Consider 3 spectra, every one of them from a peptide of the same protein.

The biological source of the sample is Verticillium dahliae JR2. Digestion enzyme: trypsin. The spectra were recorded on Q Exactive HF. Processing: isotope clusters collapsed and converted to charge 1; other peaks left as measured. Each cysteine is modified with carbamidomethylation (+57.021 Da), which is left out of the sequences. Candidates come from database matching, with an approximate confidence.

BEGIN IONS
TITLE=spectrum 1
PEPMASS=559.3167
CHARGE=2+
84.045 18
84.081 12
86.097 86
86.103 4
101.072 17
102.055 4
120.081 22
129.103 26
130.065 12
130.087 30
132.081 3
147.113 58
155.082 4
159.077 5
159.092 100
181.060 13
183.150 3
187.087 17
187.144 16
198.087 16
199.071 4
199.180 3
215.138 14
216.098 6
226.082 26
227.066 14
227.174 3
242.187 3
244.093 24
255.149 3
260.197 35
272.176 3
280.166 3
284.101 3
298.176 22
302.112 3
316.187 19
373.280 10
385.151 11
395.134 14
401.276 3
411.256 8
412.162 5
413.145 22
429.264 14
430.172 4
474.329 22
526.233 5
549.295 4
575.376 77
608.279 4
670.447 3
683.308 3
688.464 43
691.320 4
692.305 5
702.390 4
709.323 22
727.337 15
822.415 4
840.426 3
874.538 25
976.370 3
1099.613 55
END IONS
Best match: QDWLTTLIK (confidence 99%)
Annotation:
Q-NH3 immonium	84.05
K-NH3 immonium	84.08
L/I immonium	86.10
a1	101.07
y1-H2O	129.10
y1-NH3	130.09
y1	147.11
W immonium	159.09
int. LT-CO	187.14
int. LI-CO	199.18
int. LT	215.14
a2	216.10
b2-H2O	226.08
b2-NH3	227.07
int. LI	227.17
y2-H2O	242.19
b2	244.09
y2	260.20
int. LTT-H2O	298.18
int. DW	302.11
int. LTT	316.19
y3	373.28
b3-H2O	412.16
b3-NH3	413.15
y7-NH3++	429.26
b3	430.17
y4	474.33
b4-NH3	526.23
y5	575.38
y6-H2O	670.45
y6	688.46
b6-H2O	727.34
b7-H2O	840.43
y7	874.54

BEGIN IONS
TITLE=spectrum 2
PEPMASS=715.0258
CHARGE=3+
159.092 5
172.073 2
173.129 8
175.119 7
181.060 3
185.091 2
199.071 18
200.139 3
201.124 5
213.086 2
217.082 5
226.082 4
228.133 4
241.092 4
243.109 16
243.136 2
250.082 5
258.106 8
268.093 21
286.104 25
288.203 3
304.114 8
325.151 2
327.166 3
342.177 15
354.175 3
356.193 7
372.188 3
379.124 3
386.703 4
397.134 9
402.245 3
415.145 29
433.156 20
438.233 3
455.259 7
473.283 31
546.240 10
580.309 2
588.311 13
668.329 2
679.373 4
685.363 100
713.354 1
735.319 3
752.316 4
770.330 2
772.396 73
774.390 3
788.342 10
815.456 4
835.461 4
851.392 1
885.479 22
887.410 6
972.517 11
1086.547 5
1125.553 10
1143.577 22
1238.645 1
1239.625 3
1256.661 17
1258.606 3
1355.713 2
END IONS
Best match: (ac)-SSSEINQVLGNSLSPDANLR (confidence 99%)
Annotation:
int. GN	172.07
int. SL-CO	173.13
y1	175.12
int. SP	185.09
b2-H2O	199.07
int. IN-CO	200.14
int. SL	201.12
int. PD	213.09
b2	217.08
int. IN	228.13
int. NQ	243.11
int. EI	243.14
b3-H2O	286.10
y2	288.20
b3	304.11
int. NQV	342.18
int. INQ	356.19
int. LGNS	372.19
y7++	386.70
y3	402.25
b4-H2O	415.15
b4	433.16
int. INQV	455.26
y4	473.28
b5	546.24
y5	588.31
y6	685.36
b7-H2O	770.33
y7	772.40
b7	788.34
y8	885.48
b8	887.41
y9	972.52
y10	1086.55
y11	1143.58
y12-H2O	1238.65
y12-NH3	1239.63
y12	1256.66

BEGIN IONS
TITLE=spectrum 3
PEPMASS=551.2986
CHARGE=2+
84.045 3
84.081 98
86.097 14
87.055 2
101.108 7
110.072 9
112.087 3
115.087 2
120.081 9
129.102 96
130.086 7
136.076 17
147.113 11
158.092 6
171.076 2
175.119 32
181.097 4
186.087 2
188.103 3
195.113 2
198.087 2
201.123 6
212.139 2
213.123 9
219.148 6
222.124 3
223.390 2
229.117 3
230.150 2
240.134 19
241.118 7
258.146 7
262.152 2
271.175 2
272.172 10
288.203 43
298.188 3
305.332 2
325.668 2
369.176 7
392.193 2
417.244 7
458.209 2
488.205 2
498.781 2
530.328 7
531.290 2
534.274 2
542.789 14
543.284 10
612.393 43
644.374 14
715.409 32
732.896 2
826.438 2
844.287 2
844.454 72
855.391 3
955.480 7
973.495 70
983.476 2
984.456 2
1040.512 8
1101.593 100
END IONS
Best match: KEEANLEIR (confidence 99%)
Annotation:
E-H2O immonium	84.05
K-NH3 immonium	84.08
L/I immonium	86.10
N immonium	87.06
a1	101.11
R-NH3 immonium	112.09
y1-NH3	158.09
y1	175.12
int. AN	186.09
a2	230.15
b2-H2O	240.13
b2-NH3	241.12
b2	258.15
y2-NH3	271.18
y2	288.20
b3-H2O	369.18
y3	417.24
y4	530.33
p-NH3++	542.79
y5	644.37
y6	715.41
y7-H2O	826.44
y7	844.45
y8-H2O	955.48
y8	973.50
p	1101.59

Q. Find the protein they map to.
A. Importin-95 (BJF96_g6813, A0A444RTG5).

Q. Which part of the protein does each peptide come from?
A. SSSEINQVLGNSLSPDANLR (2-21), KEEANLEIR (189-197), QDWLTTLIK (831-839).

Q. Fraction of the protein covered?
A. 38 of its 876 residues (4%).